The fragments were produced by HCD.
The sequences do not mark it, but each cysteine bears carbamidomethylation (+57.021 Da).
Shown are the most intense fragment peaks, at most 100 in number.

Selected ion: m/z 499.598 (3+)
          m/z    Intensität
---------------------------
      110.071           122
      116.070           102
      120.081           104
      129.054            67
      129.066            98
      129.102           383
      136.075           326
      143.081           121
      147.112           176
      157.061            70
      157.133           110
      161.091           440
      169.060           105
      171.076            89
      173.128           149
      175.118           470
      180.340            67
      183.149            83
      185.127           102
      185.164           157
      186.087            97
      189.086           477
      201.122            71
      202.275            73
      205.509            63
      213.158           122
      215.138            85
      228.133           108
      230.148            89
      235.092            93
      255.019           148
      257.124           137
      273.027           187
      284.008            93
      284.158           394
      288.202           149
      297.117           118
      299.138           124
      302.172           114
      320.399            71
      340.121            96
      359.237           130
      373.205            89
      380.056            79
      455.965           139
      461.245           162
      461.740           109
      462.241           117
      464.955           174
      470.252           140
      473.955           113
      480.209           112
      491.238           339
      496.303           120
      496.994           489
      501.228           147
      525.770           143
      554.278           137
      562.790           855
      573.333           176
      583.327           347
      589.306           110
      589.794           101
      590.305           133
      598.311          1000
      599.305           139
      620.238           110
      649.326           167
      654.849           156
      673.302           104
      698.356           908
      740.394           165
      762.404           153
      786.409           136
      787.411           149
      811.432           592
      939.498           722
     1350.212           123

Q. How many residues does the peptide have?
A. 14 residues.

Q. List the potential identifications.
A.
1) TSLAGQQLDSHALR (99%)

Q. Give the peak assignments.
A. 110.071 is imm H, 129.066 is internal AG, 157.133 is internal LA-CO, 161.091 is a2, 171.076 is b2-H2O, 173.128 is internal SL-CO, 175.118 is y1, 185.127 is internal LA, 186.087 is internal GQ, 189.086 is b2, 201.122 is internal SL, 257.124 is internal QQ, 284.158 is b3-H2O, 288.202 is y2, 302.172 is b3, 340.121 is internal DSH, 359.237 is y3, 373.205 is b4, 461.245 is y8-H2O^2+, 461.740 is y8-NH3^2+, 462.241 is y8-NH3^2+ 13C, 470.252 is y8^2+, 496.303 is y4, 525.770 is y9-NH3^2+, 554.278 is y10-NH3^2+, 562.790 is y10^2+, 583.327 is y5, 589.306 is y11-H2O^2+, 589.794 is y11-NH3^2+, 598.311 is y11^2+, 654.849 is y12^2+, 698.356 is y6, 811.432 is y7, 939.498 is y8

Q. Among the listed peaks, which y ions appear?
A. y1, y2, y3, y4, y5, y6, y7, y8, y10, y11 and y12.

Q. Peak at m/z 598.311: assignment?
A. m/z 598.311 corresponds to y11^2+, i.e. the last 11 residues (AGQQLDSHALR), charge 2+.

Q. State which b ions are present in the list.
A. b2, b3 and b4.